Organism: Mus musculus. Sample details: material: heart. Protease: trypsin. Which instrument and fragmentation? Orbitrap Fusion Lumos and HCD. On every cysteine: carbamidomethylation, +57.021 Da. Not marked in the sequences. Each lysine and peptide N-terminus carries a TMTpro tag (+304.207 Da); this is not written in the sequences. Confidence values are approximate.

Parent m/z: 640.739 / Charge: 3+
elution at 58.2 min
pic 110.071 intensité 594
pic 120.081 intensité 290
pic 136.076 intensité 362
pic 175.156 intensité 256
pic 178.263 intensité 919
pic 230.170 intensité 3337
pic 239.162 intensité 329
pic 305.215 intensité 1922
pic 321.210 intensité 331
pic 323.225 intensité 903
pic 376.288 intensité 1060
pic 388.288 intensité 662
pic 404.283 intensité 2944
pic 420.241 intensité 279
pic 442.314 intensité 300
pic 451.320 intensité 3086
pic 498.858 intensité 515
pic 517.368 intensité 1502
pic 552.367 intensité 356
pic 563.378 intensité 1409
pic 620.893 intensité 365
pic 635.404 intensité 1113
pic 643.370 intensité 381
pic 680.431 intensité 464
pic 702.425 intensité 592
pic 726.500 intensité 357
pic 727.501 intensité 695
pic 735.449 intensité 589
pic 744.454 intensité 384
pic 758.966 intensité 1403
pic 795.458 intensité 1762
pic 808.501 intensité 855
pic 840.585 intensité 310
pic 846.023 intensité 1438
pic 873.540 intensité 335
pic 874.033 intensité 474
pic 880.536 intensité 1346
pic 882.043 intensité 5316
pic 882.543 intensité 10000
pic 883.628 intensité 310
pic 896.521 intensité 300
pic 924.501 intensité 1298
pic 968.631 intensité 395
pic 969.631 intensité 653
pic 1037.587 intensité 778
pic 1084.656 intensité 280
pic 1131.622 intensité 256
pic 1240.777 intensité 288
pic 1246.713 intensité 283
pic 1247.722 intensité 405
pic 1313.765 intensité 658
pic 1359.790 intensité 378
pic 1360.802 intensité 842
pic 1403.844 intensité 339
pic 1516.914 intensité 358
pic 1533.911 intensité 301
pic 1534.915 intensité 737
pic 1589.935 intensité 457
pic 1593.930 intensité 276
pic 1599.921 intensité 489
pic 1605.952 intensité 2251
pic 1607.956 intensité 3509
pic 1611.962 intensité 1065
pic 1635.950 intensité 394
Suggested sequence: YLVDEIKK (prob. 99%)
PTMs: only the fixed ones | Chemical formula: C71[13C]21H153N13[15N]6O23 | Theoretical neutral mass: 1919.1913 Da | Bond coverage: 5 of 7 | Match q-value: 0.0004 | Species: Mus musculus | Observed mass: 1919.195 Da
Peak identities:
| m/z | ion |
|---|---|
| 451.320 | y(1)+ |
| 883.628 | y(2)+ |
| 442.314 | y(2)++ |
| 498.858 | y(3)++ |
| 563.378 | y(4)++ |
| 1240.777 | y(5)+ |
| 620.893 | y(5)++ |
| 680.431 | b(3)+ |
| 795.458 | b(4)+ |
| 924.501 | b(5)+ |
| 1037.587 | b(6)+ |
| 735.449 | b(7)++ |
| 136.076 | Y immonium |
| 305.215 | intact tag |